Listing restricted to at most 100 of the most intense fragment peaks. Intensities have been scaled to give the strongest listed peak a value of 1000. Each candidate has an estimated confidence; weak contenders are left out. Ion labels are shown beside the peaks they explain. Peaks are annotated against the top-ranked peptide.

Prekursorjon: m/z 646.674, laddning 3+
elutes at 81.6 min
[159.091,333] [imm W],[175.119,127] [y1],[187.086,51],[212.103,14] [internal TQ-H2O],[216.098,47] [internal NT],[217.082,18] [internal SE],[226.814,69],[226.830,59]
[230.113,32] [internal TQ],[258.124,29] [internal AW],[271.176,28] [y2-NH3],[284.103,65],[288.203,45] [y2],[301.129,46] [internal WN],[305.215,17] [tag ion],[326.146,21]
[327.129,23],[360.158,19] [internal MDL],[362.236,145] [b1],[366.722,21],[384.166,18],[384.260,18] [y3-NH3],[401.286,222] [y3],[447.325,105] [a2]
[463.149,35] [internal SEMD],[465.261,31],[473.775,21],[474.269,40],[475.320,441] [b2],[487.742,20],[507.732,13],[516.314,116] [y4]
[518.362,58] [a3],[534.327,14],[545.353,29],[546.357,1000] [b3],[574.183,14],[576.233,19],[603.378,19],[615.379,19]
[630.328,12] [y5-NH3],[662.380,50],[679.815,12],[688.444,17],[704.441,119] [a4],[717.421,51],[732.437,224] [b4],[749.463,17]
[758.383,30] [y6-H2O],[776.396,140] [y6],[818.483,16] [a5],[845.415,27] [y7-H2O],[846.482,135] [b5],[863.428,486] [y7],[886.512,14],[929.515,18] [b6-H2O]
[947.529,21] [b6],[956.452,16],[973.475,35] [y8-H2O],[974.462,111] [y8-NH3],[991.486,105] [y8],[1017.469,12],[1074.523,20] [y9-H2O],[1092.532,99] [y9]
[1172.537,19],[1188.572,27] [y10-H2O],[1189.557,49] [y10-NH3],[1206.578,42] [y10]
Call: [TMTpro]-GIAWNTQSEMDLLR
Probability: 0.99
PTMs: a TMTpro tag on the N-terminus; Chemical formula: C78[13C]7H137N21[15N]2O26S; Calculated monoisotopic mass: 1937.0001 Da; Intensity explained: 86%

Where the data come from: Protease used: trypsin. Spectra from Orbitrap Fusion Lumos.